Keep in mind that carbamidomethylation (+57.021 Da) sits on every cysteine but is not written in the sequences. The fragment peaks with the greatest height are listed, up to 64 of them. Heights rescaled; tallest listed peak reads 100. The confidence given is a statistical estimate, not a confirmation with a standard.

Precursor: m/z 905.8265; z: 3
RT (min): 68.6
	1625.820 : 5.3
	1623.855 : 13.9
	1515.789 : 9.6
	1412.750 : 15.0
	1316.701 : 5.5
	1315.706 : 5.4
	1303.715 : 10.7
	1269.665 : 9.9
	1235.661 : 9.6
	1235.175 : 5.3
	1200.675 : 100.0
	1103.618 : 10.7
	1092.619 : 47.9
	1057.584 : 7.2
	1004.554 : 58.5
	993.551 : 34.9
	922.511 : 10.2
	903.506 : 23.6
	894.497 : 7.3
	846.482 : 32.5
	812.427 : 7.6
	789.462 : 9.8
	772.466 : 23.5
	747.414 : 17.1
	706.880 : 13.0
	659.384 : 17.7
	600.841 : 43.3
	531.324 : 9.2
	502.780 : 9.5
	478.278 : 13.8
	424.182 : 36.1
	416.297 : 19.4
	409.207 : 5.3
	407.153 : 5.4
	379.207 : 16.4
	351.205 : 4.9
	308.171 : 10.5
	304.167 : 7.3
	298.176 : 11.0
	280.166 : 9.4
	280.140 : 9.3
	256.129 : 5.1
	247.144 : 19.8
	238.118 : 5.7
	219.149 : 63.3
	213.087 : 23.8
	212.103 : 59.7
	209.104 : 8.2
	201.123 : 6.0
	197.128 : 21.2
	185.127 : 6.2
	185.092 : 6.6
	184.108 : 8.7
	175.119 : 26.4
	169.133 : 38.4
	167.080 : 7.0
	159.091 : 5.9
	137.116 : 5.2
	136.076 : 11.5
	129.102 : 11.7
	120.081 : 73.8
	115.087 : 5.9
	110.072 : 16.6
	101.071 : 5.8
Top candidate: VFGPTIVAHAVPNPDPVTMLQDIKR [99%]
Mods: none | Calculated monoisotopic mass: 2714.4578 Da | Precursor error: -0.0 ppm | Explained intensity: 85% | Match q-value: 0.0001 | From protein: Rac GTPase-activating protein 1 (RACGAP1, Q9H0H5) | Organism: Homo sapiens | Neutral mass: 2714.458 Da
Assignments: 101.071 is immonium Q | 110.072 is immonium H | 120.081 is immonium F | 169.133 is internal-VP-CO | 175.119 is y1 | 184.108 is internal-PN-CO | 185.092 is internal-PD-CO | 197.128 is internal-VP | 201.123 is internal-VT | 209.104 is internal-AH | 212.103 is internal-PN | 213.087 is internal-PD | 219.149 is a2 | 238.118 is internal-GPT-H2O | 247.144 is b2 | 256.129 is internal-GPT | 280.140 is internal-AHA | 280.166 is internal-PVT-H2O | 298.176 is internal-PVT | 304.167 is b3 | 308.171 is internal-VAH | 379.207 is internal-VAHA | 409.207 is internal-PDPV | 416.297 is y3 | 424.182 is internal-PNPD | 502.780 is y8(2+) | 531.324 is y4 | 600.841 is y10(2+) | 659.384 is y5 | 706.880 is y12(2+) | 772.466 is y6 | 812.427 is y14(2+) | 903.506 is y7 | 922.511 is b9 | 993.551 is b10 | 1004.554 is y8 | 1092.619 is b11 | 1103.618 is y9 | 1200.675 is y10 | 1235.175 is y23(2+) | 1303.715 is b13 | 1315.706 is y11 | 1316.701 is y11 M+1 | 1412.750 is y12 | 1515.789 is b15 | 1623.855 is y14

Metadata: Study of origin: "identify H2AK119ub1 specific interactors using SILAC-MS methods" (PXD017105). Biological source: Homo sapiens. The sample: strain: HEK293T; material: nuclear extract pull-down; extract: mononucleosome pull-down, in-gel digest; bait: H2AK119ub1 mononucleosome and unmodified H2A mononucleosome mixed. enzyme=trypsin. Mass spectrometer: Q Exactive. Fragmentation method: HCD.